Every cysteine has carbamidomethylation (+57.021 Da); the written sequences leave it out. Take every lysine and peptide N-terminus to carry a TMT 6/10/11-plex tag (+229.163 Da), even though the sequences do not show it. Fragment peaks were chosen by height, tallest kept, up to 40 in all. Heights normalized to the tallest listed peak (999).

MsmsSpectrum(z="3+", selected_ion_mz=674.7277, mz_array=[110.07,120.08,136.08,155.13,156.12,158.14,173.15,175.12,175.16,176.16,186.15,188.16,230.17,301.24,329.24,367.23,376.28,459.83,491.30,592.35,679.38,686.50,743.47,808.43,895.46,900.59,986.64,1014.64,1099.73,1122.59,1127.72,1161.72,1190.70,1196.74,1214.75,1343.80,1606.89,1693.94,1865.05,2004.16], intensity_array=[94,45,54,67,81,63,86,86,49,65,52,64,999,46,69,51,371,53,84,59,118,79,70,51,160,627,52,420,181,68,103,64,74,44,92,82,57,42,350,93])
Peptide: VKVDNISESTDK (secure, 99%)
Modified residues: only the fixed ones; Calculated monoisotopic mass: 2021.1613 Da; Bonds covered: 10 of 11; From protein: PHD finger protein 3 (PHF3, Q92576); Precursor neutral mass: 2021.161 Da; Residues the ladder does not order: V3-D4
Ions assigned:
376.28	y1
491.30	y2
592.35	y3
679.38	y4
808.43	y5
895.46	y6
1122.59	y8
1693.94	y11
329.24	b1
686.50	b2
900.59	b4
1014.64	b5
1127.72	b6
1214.75	b7
1343.80	b8
1196.74	b7-18
301.24	a1
986.64	a5
1099.73	a6
230.17	whole tag

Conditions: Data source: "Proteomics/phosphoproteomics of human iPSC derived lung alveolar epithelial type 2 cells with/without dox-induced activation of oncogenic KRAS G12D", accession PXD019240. Sample origin: Homo sapiens. Recorded for this sample: strain: iPSC line with NKX2-1 GFP and SFTPC tdTomato reporters; material: iPSC-derived alveolar epithelial type 2 cells; genotype: doxycycline-inducible KRAS G12D in AAVS1; extract: whole proteome; tmt mix: doxycycline vs vehicle. Proteins were cut into peptides with trypsin. Which instrument? Q Exactive HF-X. Fragments with a clear isotope pattern were recalculated as singly charged ions.